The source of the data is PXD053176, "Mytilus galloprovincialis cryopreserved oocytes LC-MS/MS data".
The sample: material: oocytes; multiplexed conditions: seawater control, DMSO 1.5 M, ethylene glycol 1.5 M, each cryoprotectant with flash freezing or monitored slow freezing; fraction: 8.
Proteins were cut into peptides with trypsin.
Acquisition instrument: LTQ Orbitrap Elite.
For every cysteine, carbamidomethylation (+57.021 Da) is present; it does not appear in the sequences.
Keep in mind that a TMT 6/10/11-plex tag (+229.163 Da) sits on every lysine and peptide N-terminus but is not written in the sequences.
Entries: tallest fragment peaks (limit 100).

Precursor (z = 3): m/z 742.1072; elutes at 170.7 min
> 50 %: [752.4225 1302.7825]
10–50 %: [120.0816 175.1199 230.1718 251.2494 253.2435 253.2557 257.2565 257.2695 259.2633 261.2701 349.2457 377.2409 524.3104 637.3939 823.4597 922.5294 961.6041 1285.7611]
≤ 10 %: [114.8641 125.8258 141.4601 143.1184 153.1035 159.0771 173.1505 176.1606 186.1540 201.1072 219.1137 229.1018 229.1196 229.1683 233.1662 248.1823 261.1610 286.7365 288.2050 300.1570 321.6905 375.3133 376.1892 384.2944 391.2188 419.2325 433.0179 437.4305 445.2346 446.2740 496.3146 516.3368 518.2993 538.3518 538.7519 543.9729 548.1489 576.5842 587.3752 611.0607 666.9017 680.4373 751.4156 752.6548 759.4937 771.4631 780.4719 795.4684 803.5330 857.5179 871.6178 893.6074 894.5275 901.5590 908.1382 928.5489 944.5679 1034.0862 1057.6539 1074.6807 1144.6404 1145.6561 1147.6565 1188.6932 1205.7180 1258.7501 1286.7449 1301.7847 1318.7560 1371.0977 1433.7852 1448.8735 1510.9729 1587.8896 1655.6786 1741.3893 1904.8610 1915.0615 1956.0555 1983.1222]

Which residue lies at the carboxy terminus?
It is arginine (R).

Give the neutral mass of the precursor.
2223.300 Da, obtained as 3 × (m/z − 1.00728).

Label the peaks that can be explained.
ion	m/z
y1 +R	175.1199
y2 +L	288.2050
y4 +AS	446.2740
y5 +K	803.5330
y7 +GT	961.6041
y8 +L	1074.6807
y10 +PM	1302.7825
b1 +F	377.2409
b2 +F	524.3104
b3 +L	637.3939
b4 +D	752.4225
b5 +A	823.4597
b6 +V	922.5294
y8-NH3	1057.6539
y9-NH3	1188.6932
y10-NH3	1285.7611
a1	349.2457
a2	496.3146
a5	795.4684
a6	894.5275
internal GT	159.0771
internal PM-CO	201.1072
internal PM	229.1018
internal LD	229.1196
internal FL-CO	233.1662
internal FL	261.1610
internal LDA	300.1570
internal FLD	376.1892
internal GTK	516.3368
internal GTKA	587.3752
internal PMLGTK	857.5179
F immonium	120.0816
cleaved tag	230.1718

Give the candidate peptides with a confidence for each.
FFLDAVPMLGTKASLR
P(correct): 0.99

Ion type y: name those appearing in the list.
y1, y2, y4, y5, y7, y8 and y10.

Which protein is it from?
Vitellogenin domain-containing protein (MGAL_10B076141, A0A8B6HLJ4), residues 377 to 392 (shared; other genes: 1).

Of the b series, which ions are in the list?
b1, b2, b3, b4, b5 and b6.